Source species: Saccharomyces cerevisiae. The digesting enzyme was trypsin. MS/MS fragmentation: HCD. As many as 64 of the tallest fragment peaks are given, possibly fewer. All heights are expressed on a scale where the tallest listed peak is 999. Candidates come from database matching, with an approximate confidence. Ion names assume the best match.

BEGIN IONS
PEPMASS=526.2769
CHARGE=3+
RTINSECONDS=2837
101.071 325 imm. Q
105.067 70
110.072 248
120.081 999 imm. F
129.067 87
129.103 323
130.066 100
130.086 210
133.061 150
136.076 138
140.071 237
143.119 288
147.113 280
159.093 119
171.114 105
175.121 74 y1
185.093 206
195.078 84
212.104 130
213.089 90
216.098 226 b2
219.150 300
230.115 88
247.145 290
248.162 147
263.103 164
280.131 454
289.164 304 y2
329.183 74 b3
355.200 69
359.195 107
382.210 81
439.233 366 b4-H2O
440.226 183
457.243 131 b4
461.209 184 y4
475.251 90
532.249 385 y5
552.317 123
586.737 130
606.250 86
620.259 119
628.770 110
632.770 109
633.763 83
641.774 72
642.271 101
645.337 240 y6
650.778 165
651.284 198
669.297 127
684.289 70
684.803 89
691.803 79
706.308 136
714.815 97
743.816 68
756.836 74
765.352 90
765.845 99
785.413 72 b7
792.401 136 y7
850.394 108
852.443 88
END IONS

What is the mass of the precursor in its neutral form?
Applying (m/z − 1.00728) × 3 yields 1575.809 Da.

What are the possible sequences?
SQIQSQLFLAGDNR 0.99

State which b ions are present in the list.
b2, b3, b4 and b7.

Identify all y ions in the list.
y1, y2, y4, y5, y6 and y7.